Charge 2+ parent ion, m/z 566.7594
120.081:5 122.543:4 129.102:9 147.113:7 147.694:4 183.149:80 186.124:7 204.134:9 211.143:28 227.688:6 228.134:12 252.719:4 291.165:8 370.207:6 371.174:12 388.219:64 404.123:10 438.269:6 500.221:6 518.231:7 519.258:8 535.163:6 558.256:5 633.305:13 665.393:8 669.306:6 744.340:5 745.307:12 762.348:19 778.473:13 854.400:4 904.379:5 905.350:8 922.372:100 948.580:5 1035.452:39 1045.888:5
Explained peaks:
147.113  y1
204.134  y2
291.165  y3
388.219  y4
519.258  y5
633.305  y6
762.348  y7
922.372  y8
1035.452  y9
518.231  y9++
211.143  b2
371.174  b3
500.221  b4
745.307  b6
129.102  y1-H2O
186.124  y2-H2O
370.207  y4-H2O
744.340  y7-H2O
904.379  y8-H2O
905.350  y8-NH3
183.149  a2
558.256  prec-NH3++
404.123  internal C[Carbamidomethyl]EN
535.163  internal C[Carbamidomethyl]ENM
Candidates:
1. PLC[Carbamidomethyl]ENMPSGK (99%)
PTMs: carbamidomethylation on C3; Elemental formula: C46H77N13O16S2; Error: -0.9 ppm; Intensity explained: 85%; Bond coverage: 9 of 9; Source protein: Cytosol aminopeptidase (LAP3, P28838); Residues whose order the peaks leave open: none

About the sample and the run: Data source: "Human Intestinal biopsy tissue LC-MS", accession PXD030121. Sample: Homo sapiens. Proteolysis was carried out with trypsin. Instrument: Orbitrap Exploris 480; fragmentation: HCD.